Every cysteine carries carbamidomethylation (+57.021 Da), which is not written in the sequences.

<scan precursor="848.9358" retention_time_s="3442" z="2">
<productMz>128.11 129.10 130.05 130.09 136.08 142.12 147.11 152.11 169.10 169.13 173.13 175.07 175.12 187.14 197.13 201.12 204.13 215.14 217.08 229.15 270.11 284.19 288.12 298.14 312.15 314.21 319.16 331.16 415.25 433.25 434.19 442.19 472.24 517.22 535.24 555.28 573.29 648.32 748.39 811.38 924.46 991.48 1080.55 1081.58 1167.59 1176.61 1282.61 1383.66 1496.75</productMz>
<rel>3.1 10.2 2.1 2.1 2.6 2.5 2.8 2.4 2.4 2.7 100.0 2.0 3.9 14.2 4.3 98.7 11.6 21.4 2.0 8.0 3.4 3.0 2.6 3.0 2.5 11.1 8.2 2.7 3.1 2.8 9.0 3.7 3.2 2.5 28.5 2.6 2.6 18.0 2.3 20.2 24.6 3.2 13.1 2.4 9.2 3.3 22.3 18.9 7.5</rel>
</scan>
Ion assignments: y1 at 147.11, y2 at 204.13, y3 at 319.16, y4 at 434.19, y5 at 535.24, y6 at 648.32, y7 at 811.38, y8 at 924.46, y10 at 1080.55, y11 at 1167.59, y12 at 1282.61, y13 at 1383.66, y14 at 1496.75, b2 at 201.12, b3 at 314.21, b4 at 415.25, y1-H2O at 129.10, y1-NH3 at 130.09, y5-H2O at 517.22, a2 at 173.13, internal LT-CO at 187.14, internal LT-H2O at 197.13, internal LT at 215.14, internal TN[+0.9840] at 217.08, internal GVLY at 433.25, immonium Y at 136.08
Candidates, best first:
#1 TVLTN[+0.9840]SGVLYITDDGK: 0.99
PTMs: deamidation on N5 | Matched intensity: 87% | Cleavages seen: 13 of 15 | Species: Escherichia coli | Measured neutral mass: 1695.857 Da | Order not shown by the fragments: T1-V2, G7-V8

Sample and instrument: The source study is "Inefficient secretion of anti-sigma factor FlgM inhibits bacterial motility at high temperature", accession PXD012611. The sample was prepared from Escherichia coli. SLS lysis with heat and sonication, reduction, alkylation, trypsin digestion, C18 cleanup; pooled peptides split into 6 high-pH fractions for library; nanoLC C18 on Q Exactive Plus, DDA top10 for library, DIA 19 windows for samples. Proteolytic enzyme: trypsin.